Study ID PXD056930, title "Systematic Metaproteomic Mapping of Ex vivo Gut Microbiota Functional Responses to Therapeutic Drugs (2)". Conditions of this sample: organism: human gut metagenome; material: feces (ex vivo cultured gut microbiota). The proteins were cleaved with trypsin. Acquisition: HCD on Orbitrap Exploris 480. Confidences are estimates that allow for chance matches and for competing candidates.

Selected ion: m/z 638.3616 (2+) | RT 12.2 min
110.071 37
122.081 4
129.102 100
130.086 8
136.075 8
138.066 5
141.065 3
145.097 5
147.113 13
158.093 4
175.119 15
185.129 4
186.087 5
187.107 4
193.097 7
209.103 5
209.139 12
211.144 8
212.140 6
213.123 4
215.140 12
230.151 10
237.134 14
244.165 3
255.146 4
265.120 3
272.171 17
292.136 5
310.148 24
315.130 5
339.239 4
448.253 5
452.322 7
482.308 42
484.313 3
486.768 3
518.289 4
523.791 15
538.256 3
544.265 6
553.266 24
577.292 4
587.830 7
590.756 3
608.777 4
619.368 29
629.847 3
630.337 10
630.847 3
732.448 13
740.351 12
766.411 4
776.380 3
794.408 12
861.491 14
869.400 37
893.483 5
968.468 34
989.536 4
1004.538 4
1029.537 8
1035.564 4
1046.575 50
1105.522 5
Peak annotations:
ion	m/z
y1+ +R	175.119
y2+ +P	272.171
y4+ +PI	482.308
y5+ +H	619.368
y6+ +I	732.448
y7+ +E	861.491
y8+ +Q	989.536
y9+ +G	1046.575
y9++	523.791
y10++ +K	587.830
b2+ +TK	230.151
b5+ +GQE	544.265
b7+ +IH	794.408
b9+ +PI	1004.538
y1-NH3+	158.093
y2-NH3+	255.146
y8-NH3++	486.768
y9-NH3+	1029.537
b2-H2O+	212.140
b2-NH3+	213.123
p-NH3++	629.847
internal GQ	186.087
internal PI	211.144
internal GQE	315.130
Imm-H	110.071
Best match: TKGQEIHPIPR
Confidence: very high
Precursor error: -0.7 ppm; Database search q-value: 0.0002; Neutral mass: 1274.709 Da